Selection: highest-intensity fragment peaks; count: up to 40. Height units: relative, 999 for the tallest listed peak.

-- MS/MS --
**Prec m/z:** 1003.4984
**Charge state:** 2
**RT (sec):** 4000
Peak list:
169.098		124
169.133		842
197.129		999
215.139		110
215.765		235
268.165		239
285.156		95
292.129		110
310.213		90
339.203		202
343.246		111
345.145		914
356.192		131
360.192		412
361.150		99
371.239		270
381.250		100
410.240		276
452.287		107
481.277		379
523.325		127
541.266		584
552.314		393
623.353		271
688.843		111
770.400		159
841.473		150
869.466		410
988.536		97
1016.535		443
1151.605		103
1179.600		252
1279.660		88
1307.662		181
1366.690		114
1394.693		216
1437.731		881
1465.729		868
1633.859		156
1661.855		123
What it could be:
#1 RTIPNGMVFYQSAPVYY - 99%
Mods: none
Precursor error: +2.7 ppm
Explained intensity: 78%
Bond coverage: 9 of 16
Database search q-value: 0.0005
Source protein: Uncharacterized protein (HERILL_LOCUS5158, A0A7R8YS20)
Protein's organism: Hermetia illucens
Precursor neutral mass: 2004.982 Da
Assigned peaks: 169.098: AP internal; 169.133: PV-28 internal; 197.129: PV internal; 215.139: TI internal; 268.165: APV internal; 292.129: YQ internal; 343.246: a3; 345.145: y2; 360.192: PVY internal; 371.239: b3; 541.266: y4; 688.843: b12-18^2; 770.400: b7; 841.473: a8; 869.466: b8; 988.536: a9; 1016.535: b9; 1151.605: a10; 1179.600: b10; 1279.660: a11; 1307.662: b11; 1366.690: a12; 1394.693: b12; 1437.731: a13; 1465.729: b13; 1633.859: a15; 1661.855: b15

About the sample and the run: Source species: Hermetia illucens. The study looks for antimicrobial peptides that black soldier fly larvae make when challenged with the sulfate-reducing bacterium Desulfovibrio vulgaris. Fifth-instar larvae injected with D. vulgaris were compared with untreated control larvae by peptidomics, and upregulated peptides were screened as antimicrobial candidates. Sample details: material: whole larvae; time: fifth-instar larvae, 24 h after challenge; treatment: untreated control; extract: 8 M urea lysate, ultrafiltration filtrate (peptides). The peptides were not produced by a protease digestion step. The instrument was Q Exactive HF-X, and the fragmentation method was HCD.